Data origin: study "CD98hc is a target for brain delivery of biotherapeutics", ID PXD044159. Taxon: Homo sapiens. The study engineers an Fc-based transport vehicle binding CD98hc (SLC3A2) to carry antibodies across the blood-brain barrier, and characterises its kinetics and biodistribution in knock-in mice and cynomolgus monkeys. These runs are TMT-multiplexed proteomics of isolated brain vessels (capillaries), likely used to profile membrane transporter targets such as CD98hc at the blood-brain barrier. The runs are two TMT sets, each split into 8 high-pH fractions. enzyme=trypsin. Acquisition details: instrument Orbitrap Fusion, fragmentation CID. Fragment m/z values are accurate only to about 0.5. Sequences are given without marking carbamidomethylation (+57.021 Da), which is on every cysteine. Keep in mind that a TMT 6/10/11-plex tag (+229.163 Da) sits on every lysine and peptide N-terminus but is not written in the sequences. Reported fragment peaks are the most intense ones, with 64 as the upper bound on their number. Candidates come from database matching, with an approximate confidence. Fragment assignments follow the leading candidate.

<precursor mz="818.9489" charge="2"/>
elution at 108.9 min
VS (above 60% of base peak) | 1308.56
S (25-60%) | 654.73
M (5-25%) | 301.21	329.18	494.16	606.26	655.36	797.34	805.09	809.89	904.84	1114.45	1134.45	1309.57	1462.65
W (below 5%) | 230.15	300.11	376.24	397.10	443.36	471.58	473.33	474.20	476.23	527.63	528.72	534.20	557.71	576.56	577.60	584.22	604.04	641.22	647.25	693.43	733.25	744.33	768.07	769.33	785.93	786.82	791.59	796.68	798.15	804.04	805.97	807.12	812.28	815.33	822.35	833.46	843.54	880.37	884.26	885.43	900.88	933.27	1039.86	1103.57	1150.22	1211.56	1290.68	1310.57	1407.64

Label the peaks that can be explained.
* 534.20 = y4
* 647.25 = y5 +L
* 744.33 = y6 +P
* 815.33 = y7 +A
* 1114.45 = y10 +PSD
* 557.71 = y10^2+
* 1211.56 = y11 +P
* 606.26 = y11^2+
* 1308.56 = y12 +P
* 654.73 = y12^2+
* 329.18 = b1 +V
* 822.35 = b6
* 1103.57 = b9 +APL
* 1462.65 = b12 +PFD
* 797.34 = y7-H2O
* 301.21 = a1
* 809.89 = p-H2O^2+
* 798.15 = y7-H2O isotope
* 1309.57 = y12 isotope

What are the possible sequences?
VPPPSDAPLPFDR
Match confidence: 0.99
Lower-ranked matches: n/a

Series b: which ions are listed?
b1, b6, b9 and b12.

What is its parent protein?
Complement C1q tumor necrosis factor-related protein 5 (C1QTNF5, Q9BXJ0), residues 115 to 127.